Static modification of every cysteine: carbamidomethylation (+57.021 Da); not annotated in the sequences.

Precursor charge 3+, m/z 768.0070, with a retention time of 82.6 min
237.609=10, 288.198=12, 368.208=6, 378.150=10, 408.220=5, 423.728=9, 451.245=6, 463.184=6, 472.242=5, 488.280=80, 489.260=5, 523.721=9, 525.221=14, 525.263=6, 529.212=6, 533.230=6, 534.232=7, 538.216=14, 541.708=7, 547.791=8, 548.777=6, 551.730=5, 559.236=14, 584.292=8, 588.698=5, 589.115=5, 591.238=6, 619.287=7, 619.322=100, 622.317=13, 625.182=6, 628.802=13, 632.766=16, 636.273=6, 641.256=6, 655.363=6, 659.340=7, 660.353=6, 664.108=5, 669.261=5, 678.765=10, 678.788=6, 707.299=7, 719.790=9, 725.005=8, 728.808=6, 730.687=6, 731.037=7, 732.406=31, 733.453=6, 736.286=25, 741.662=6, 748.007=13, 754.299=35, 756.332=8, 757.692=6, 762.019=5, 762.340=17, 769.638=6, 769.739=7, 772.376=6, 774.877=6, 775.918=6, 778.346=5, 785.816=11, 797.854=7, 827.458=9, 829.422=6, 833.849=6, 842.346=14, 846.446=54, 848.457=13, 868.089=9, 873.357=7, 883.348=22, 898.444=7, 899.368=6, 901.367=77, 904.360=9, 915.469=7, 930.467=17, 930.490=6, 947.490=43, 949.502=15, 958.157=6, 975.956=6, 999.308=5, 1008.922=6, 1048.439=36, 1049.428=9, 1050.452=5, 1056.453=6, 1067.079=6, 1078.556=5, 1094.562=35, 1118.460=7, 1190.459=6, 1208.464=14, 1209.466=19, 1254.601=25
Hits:
  EHAEADTFFCFTNLMAEIR (confidence 99%)
Modified residues: only the fixed ones
Calculated mass: 2301.0194 Da
Mass error: -8.8 ppm
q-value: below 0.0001
Taxon: Homo sapiens
Measured neutral mass: 2300.999 Da
Annotated peaks: y5+ 619.322 | y4+ 488.280 | b8+ 901.367 | y7+ 846.446 | y8+ 947.490 | b9+ 1048.439 | b7+ 754.299 | y9+ 1094.562 | y6+ 732.406 | b7-H2O+ 736.286 | y10+ 1254.601 | b8-H2O+ 883.348 | b10+ M+1 1209.466 | prec-NH3+++ 762.340 | y8-NH3+ 930.467 | b5+ 538.216 | b10+ 1208.464 | b14++ 842.346 | y2+ 288.198 | b13++ 785.816 | b12-H2O++ 719.790 | y7++ 423.728 | y9++ 547.791 | y10-NH3++ 619.287 | y7-NH3+ 829.422 | b15-NH3++ 899.368 | b14-NH3++ 833.849 | b10-H2O+ 1190.459 | b12++ 728.808 | y12++ 774.877 | prec-H2O+++ 762.019 | b11-H2O++ 669.261

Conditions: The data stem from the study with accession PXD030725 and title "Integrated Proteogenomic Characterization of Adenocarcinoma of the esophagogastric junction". Species: Homo sapiens. Recorded for this sample: material: esophagogastric junction tissue. Protease used: trypsin. Instrument = autoflex.